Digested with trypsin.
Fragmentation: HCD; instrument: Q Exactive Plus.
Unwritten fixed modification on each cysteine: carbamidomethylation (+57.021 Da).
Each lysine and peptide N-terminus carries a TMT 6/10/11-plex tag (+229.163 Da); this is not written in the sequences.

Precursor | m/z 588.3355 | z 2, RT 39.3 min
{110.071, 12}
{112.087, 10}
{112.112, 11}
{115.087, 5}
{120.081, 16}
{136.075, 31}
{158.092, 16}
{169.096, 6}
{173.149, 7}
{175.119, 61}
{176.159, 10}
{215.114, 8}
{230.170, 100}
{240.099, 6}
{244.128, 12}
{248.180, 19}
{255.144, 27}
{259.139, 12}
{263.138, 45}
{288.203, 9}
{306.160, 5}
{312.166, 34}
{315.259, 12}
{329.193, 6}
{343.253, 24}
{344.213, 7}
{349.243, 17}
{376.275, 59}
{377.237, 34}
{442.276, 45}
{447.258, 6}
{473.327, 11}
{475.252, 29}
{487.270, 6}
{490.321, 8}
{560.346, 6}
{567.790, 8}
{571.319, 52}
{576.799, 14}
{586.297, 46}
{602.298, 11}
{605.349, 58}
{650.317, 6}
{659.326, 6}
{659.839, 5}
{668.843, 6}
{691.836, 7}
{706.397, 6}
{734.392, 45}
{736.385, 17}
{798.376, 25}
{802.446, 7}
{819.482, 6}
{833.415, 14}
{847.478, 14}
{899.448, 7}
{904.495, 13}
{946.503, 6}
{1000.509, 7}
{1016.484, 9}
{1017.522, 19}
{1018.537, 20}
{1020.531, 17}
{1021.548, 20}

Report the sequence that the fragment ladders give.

The uncharged mass of the precursor at m/z 588.3355 (2+) is 1174.656 Da.

With water plus a proton (19.018) as the starting point, the y ladder from the C-terminus reads:
y1 175.119: +156.101 = R
y3 329.193: +154.074 = possibly G + P (order not shown)
y4 442.276: +113.083 = L/I
y5 571.319: +129.043 = E
y7 833.415: +262.096 = possibly D + F, or M + M (order not shown)
The gap from the last y ion to the whole peptide (MH+) is 342.25, which corresponds to L/I with the terminal +229.16

From a start of one proton (1.007), the b ions read from the N-terminal end:
b1 343.253: +342.246 = L/I with the terminal +229.16
b2 490.321: +147.068 = F
b3 605.349: +115.028 = D
b4 734.392: +129.043 = E
b5 847.478: +113.086 = L/I
b6 904.495: +57.017 = G
Gap between the last b ion and the whole peptide (MH+, less water): 253.16 = possibly P + R (order not shown)

Given the precursor mass, the b ion at 904.495 and the y ion at 175.119 break bonds that are 97.06 apart: P

The peptide matched here is LFDEIGPR; its mass is calculated as 1174.655 Da. The mass differences alone cannot distinguish L from I.

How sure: 0.99
Identified fragments: 230.17 -> tag ion; 175.12 -> y1; 605.35 -> b3; 571.32 -> y5; 734.39 -> b4; 442.28 -> y4; 312.17 -> y3-NH3; 255.14 -> y2-NH3; 343.25 -> b1; 120.08 -> imm. F; 158.09 -> y1-NH3; 833.42 -> y7; 847.48 -> b5; 904.50 -> b6; 315.26 -> a1; 112.09 -> imm. R-NH3; 490.32 -> b2; 329.19 -> y3; 706.40 -> a4; 819.48 -> a5